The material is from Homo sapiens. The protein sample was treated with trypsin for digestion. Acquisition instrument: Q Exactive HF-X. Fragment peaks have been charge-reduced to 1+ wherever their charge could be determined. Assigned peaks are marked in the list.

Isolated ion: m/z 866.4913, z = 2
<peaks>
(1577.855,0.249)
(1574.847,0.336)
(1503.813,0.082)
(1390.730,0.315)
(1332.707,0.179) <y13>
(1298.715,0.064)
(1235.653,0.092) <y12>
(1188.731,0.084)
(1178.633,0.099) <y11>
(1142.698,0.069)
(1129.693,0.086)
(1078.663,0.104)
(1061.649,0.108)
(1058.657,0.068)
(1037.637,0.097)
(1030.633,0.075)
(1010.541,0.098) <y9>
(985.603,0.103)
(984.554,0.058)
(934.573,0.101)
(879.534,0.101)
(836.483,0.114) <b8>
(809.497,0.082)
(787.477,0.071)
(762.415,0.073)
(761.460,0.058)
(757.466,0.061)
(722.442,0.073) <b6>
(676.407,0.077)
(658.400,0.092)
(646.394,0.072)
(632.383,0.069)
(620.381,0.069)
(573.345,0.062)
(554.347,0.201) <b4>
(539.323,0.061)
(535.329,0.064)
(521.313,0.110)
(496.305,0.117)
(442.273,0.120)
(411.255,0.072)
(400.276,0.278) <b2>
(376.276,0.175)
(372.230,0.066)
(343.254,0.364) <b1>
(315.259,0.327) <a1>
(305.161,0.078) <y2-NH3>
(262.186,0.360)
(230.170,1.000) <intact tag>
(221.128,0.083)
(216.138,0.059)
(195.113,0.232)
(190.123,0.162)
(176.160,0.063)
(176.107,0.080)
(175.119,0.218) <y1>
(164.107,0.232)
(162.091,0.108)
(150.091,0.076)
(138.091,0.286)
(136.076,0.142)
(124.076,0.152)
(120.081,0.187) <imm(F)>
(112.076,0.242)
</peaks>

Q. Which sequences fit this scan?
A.
* (+229.16)-LGPGPAGGFLSNLFR [0.99]

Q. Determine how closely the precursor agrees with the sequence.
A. The deviation from the calculated m/z of 866.4908 is +0.6 ppm.

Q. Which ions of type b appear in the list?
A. b1, b2, b4, b6 and b8.

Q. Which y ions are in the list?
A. y1, y9, y11, y12 and y13.

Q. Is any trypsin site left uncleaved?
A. No, none.